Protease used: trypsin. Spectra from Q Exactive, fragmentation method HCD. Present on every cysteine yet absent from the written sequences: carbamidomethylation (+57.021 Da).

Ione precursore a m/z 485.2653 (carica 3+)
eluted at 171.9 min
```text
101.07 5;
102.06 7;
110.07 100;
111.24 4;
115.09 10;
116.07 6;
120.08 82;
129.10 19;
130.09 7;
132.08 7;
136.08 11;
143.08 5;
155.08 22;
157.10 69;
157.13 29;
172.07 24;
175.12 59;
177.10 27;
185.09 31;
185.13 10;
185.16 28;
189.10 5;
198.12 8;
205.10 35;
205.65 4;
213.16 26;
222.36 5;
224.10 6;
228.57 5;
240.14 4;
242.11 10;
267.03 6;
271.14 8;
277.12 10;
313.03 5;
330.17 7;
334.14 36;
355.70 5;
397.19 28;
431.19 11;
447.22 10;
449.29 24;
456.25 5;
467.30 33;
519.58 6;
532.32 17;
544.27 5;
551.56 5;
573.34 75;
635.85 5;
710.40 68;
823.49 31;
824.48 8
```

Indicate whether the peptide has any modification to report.
No, none to report.

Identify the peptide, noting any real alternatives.
SPGFEIIHGLLDR - firm, 99%

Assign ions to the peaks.
102.06  immonium E
110.07  immonium H
120.08  immonium F
155.08  int PG
157.10  a2
175.12  y1
177.10  int GF-CO
185.09  b2
205.10  int GF
224.10  b3-H2O
242.11  b3
277.12  int FE
334.14  int GFE
355.70  y6 2+
431.19  int PGFE
447.22  int GFEI
456.25  y12 3+
573.34  y5
710.40  y6
823.49  y7